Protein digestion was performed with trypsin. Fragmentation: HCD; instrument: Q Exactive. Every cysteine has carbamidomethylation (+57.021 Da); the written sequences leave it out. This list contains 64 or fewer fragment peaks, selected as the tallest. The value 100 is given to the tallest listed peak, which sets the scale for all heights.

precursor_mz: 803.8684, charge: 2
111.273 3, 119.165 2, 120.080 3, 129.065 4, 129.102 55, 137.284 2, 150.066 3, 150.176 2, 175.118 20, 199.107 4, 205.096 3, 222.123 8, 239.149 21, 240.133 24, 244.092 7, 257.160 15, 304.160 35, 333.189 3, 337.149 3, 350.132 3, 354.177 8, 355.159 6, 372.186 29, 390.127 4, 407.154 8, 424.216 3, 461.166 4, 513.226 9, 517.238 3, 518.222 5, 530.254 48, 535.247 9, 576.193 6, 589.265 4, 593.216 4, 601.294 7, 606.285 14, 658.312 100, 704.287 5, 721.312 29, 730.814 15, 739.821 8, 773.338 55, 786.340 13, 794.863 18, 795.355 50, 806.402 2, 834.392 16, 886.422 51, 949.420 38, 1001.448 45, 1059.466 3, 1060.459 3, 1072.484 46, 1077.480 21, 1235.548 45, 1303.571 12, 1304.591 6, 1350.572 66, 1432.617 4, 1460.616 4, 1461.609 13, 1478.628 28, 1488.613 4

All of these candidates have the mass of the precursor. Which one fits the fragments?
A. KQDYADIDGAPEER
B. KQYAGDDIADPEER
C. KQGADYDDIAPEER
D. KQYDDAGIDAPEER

A
Matches (b and y ions) = 23 for A, 11 for B, 11 for C and 15 for D.

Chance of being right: 0.99
Explained peaks:
658.312 y6
1350.572 y12
773.338 y7
886.422 y8
795.355 parent-NH3(2+)
530.254 y4
1072.484 y10
1001.448 y9
1235.548 y11
949.420 b8
304.160 y2
721.312 b6
372.186 b3
1478.628 y13
240.133 b2-NH3
239.149 b2-H2O
1077.480 b10
175.118 y1
794.863 parent-H2O(2+)
834.392 b7
257.160 b2
730.814 y13-H2O(2+)
606.285 b5
1461.609 y13-NH3
1303.571 b12
535.247 b4
513.226 y4-NH3
354.177 b3-H2O
739.821 y13(2+)
407.154 internal QDY
601.294 y5
244.092 internal QD
355.159 b3-NH3
704.287 b6-NH3
518.222 b4-NH3
589.265 b5-NH3
1432.617 b13
1460.616 y13-H2O
129.065 internal GA
350.132 internal DYA
1060.459 b10-NH3
517.238 b4-H2O
1059.466 b10-H2O
806.402 a7